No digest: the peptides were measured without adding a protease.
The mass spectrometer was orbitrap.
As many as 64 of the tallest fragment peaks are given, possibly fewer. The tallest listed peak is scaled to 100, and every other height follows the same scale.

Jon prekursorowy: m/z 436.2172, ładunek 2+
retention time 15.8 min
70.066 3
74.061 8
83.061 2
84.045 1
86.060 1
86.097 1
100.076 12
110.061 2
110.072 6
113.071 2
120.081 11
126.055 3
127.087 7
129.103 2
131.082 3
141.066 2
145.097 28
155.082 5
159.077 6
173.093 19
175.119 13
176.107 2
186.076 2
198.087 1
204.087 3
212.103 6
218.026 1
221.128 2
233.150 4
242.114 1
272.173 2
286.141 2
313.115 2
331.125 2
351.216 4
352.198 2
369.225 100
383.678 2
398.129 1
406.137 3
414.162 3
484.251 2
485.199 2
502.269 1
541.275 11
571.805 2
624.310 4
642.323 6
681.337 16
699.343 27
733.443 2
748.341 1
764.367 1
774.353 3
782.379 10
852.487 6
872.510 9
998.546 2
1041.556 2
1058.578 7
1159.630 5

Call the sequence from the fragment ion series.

Taking the precursor at m/z 436.2172 with its charge of 2+, we get a neutral mass of 870.420 Da.

Starting from water plus a proton (19.018), the y series reads from the C-terminus:
y1 175.119: +156.101 = R
y2 272.173: +97.054 = P
y3 369.225: +97.052 = P
y4 484.251: +115.026 = D
y5 541.275: +57.024 = G
y6 642.323: +101.048 = T
y7 699.343: +57.020 = G
Beyond the last y ion, up to the whole peptide (MH+): 172.08 = a mass that would fit A + T

Result: [gap 172.08]GTGDPPR, incomplete where a mass is shown.

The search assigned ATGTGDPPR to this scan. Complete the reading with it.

AT accounts for the 172.08 gap (calc. 172.085).
Total: 870.420 Da calculated, 870.420 Da from the precursor.

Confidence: 99%
Assigned peaks:
m/z 70.07: imm P
m/z 74.06: imm T
m/z 131.08: int TG-CO
m/z 141.07: int TG-H2O
m/z 145.10: a2
m/z 155.08: b2-H2O
m/z 159.08: int TG
m/z 173.09: b2
m/z 175.12: y1
m/z 212.10: b3-H2O
m/z 272.17: y2
m/z 331.13: int GTGD
m/z 351.22: y3-H2O
m/z 352.20: y3-NH3
m/z 369.23: y3
m/z 484.25: y4
m/z 485.20: b6-H2O
m/z 541.28: y5
m/z 624.31: y6-H2O
m/z 642.32: y6
m/z 681.34: y7-H2O
m/z 699.34: y7
m/z 782.38: y8-H2O